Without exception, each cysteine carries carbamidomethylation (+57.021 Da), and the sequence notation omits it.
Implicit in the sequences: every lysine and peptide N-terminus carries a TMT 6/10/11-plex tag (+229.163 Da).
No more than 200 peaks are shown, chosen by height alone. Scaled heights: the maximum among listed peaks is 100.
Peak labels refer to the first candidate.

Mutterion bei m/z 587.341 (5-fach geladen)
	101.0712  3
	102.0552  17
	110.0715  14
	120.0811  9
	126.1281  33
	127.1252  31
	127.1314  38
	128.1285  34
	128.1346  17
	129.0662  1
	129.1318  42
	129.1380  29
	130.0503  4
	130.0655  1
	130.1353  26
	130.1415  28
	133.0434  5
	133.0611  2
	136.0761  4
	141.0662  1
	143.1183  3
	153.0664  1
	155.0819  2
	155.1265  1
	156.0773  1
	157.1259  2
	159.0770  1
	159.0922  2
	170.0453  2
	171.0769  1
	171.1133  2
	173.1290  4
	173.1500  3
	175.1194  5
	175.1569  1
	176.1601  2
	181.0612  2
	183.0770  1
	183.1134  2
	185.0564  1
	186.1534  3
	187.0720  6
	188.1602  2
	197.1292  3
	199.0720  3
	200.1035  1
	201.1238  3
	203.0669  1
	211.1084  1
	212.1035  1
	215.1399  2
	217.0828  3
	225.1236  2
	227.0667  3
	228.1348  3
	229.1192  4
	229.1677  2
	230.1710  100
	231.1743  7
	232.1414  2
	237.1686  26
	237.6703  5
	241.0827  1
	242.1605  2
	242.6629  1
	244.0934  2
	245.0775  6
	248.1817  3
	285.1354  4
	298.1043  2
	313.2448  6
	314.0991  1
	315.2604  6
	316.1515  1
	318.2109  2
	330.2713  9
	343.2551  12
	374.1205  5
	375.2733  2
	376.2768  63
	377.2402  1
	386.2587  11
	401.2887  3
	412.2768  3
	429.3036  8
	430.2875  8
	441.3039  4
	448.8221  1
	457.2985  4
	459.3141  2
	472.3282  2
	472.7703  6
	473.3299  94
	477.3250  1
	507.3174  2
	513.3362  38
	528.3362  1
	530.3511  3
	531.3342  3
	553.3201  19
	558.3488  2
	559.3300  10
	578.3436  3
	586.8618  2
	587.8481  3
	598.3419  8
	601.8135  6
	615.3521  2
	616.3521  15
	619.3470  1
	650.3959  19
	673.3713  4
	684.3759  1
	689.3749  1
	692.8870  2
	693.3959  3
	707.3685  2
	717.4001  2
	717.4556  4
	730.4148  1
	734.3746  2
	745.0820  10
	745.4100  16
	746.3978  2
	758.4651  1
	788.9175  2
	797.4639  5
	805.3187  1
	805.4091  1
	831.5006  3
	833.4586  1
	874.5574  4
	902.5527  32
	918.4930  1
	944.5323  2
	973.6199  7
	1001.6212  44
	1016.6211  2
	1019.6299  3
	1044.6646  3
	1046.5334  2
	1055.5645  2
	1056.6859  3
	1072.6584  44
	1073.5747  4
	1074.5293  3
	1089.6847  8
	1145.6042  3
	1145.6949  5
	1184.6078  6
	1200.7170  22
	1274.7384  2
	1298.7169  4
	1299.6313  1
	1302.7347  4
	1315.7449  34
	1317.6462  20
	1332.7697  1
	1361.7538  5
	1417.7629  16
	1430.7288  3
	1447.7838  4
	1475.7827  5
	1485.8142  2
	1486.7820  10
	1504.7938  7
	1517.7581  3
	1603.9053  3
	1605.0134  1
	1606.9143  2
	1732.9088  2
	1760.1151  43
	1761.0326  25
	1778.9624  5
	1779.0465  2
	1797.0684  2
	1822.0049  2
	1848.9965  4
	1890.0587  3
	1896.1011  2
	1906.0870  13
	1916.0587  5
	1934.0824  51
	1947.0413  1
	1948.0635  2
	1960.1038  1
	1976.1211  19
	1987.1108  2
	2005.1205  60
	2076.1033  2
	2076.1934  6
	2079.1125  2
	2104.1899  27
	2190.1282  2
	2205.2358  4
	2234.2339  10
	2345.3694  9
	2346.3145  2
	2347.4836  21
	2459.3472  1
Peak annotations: 376.28 y1 +K | 473.33 y2 +P | 237.17 y2++ | 902.55 b3 +WKE | 1001.62 b4 +V | 1072.66 b5 +A | 1200.72 b6 +Q | 1315.74 b7 +D | 1475.78 b8 +C | 788.92 b9++ +T | 1934.08 b10 +K | 2005.12 b11 +A | 2104.19 b12 +V | 745.08 b13+++ +E | 2346.31 b14 +L | 1298.72 b7-NH3 | 1916.06 b10-H2O | 1987.11 b11-H2O | 874.56 a3 | 973.62 a4 | 1044.66 a5 | 1447.78 a8 | 1906.09 a10 | 2076.19 a12 | 143.12 int(VA-CO) | 171.11 int(VA) | 200.10 int(AQ) | 201.12 int(EV-CO) | 211.11 int(EV-H2O) | 212.10 int(NP) | 228.13 int(LN) | 229.12 int(EV) | 244.09 int(QD) | 429.30 int(KA) | 441.30 int(TK-H2O) | 459.31 int(TK) | 530.35 int(TKA) | 619.35 int(CTK) | 734.37 int(DCTK) | 101.07 immonium Q | 102.06 immonium E | 133.04 immonium C(cam) | 159.09 immonium W | 230.17 intact tag | 126.13 reporter ion | 127.13 reporter ion | 127.13 reporter ion | 128.13 reporter ion | 128.13 reporter ion | 129.13 reporter ion | 129.14 reporter ion | 130.14 reporter ion | 130.14 reporter ion | 231.17 intact tag iso1 | 237.67 y2++ iso1 | 745.41 b13+++ iso1
Candidates, best first: {"WKEVAQDCTKAVELNPK": "secure, 99%"}
PTMs: only the fixed ones | Molecular formula: C120[13C]16H222N28[15N]4O36S | Matched intensity: 61% | Bonds covered: 14 of 16 | Precursor neutral mass: 2931.669 Da

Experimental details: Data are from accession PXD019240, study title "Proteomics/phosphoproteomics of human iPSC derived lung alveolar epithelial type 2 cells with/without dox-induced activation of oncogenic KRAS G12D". Sampled organism(s): Homo sapiens. Experimental condition: strain: iPSC line with NKX2-1 GFP and SFTPC tdTomato reporters; material: iPSC-derived alveolar epithelial type 2 cells; genotype: doxycycline-inducible KRAS G12D in AAVS1; extract: whole proteome; tmt mix: doxycycline vs vehicle. Protease for the digest: trypsin. Run on Q Exactive HF-X. Fragment peaks have been charge-reduced to 1+ wherever their charge could be determined.